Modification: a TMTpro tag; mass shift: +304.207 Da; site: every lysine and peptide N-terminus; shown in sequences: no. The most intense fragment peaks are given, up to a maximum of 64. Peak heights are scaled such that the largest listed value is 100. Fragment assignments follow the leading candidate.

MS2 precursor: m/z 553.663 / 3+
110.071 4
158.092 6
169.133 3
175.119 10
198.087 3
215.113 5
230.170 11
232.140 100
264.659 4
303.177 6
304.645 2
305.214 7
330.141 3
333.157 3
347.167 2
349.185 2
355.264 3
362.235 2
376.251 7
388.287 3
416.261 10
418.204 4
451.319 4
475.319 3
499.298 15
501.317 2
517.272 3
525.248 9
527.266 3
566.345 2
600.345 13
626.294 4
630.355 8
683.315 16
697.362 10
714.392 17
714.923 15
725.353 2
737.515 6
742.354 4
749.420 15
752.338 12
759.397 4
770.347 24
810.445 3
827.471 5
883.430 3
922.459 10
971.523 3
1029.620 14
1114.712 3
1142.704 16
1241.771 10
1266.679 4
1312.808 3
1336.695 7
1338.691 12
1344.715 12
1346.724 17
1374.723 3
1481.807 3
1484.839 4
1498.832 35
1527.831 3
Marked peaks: 175.119 -> y1 +R, 232.140 -> y2 +G, 347.167 -> y3 +D, 418.204 -> y4 +A, 517.272 -> y5 +V, 630.355 -> y6 +I, 759.397 -> y7 +E, 922.459 -> y8 +Y, 737.515 -> b1 +K, 1029.620 -> b3 +YE, 1142.704 -> b4 +I, 1241.771 -> b5 +V, 1312.808 -> b6 +A, 158.092 -> y1-NH3, 215.113 -> y2-NH3, 330.141 -> y3-NH3, 1114.712 -> a4, 305.214 -> whole tag
Matches:
  KYEIVADGR - 99%
Mods: only the fixed ones
Molecular formula: C62[13C]14H125N15[15N]4O21
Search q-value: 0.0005
Protein match: Titin (Ttn, A2ASS6)
Residues: 14118-14126
Residues whose order the peaks leave open: none

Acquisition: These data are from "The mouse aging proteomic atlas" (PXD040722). The sample was prepared from Mus musculus. Sample conditions: strain: C57BL/6J; genotype: wild type; mixed in run: ages 6, 15, 24 and 30 months. Digestion protease: trypsin. Analysis was carried out on Orbitrap Fusion Lumos.